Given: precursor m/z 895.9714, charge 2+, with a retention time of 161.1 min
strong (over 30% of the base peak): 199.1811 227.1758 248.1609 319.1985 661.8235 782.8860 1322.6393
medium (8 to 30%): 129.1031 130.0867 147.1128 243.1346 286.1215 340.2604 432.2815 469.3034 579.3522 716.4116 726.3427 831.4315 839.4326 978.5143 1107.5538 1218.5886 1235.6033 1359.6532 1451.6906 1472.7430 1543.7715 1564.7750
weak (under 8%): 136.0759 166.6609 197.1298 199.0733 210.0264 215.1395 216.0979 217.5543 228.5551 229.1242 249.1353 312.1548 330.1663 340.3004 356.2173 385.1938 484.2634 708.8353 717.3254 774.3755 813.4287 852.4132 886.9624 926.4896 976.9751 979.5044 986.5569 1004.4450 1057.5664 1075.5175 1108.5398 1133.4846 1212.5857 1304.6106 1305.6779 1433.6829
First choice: LLLESQEFDHFLATK, confident
Modified residues: none; Calculated monoisotopic mass: 1789.9251 Da; Intensity explained: 88%; Cleavages seen: 14 of 14; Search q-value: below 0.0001; Taxon: Mus musculus; Neutral mass: 1789.928 Da
Fragment matches: y1 at 147.1128, y2 at 248.1609, y3 at 319.1985, y4 at 432.2815, y5 at 579.3522, y6 at 716.4116, y7 at 831.4315, y8 at 978.5143, y9 at 1107.5538, y10 at 1235.6033, y11 at 1322.6393, y11^2+ at 661.8235, y12 at 1451.6906, y12^2+ at 726.3427, y13 at 1564.7750, y13^2+ at 782.8860, y14^2+ at 839.4326, b2 at 227.1758, b3 at 340.2604, b4 at 469.3034, b7 at 813.4287, b9 at 1075.5175, b10 at 1212.5857, b11 at 1359.6532, b12 at 1472.7430, b13 at 1543.7715, y1-H2O at 129.1031, y1-NH3 at 130.0867, y10-NH3 at 1218.5886, y11-H2O at 1304.6106, y12-H2O at 1433.6829, y13-NH3^2+ at 774.3755, a2 at 199.1811, precursor-H2O^2+ at 886.9624, int(LE-CO) at 215.1395, int(SQ) at 216.0979, int(LE) at 243.1346, int(LES-H2O) at 312.1548, int(LES) at 330.1663, int(LLE) at 356.2173

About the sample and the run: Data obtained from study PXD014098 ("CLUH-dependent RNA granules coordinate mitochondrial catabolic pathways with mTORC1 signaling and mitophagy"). Biological source: Mus musculus. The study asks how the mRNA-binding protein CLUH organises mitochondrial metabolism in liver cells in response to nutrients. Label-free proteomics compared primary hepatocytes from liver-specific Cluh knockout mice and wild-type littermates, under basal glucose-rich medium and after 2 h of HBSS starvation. Experimental condition: material: primary hepatocytes; genotype: liver-specific Cluh knockout. The protein sample was treated with trypsin for digestion. The instrument was Q Exactive, and the fragmentation method was HCD.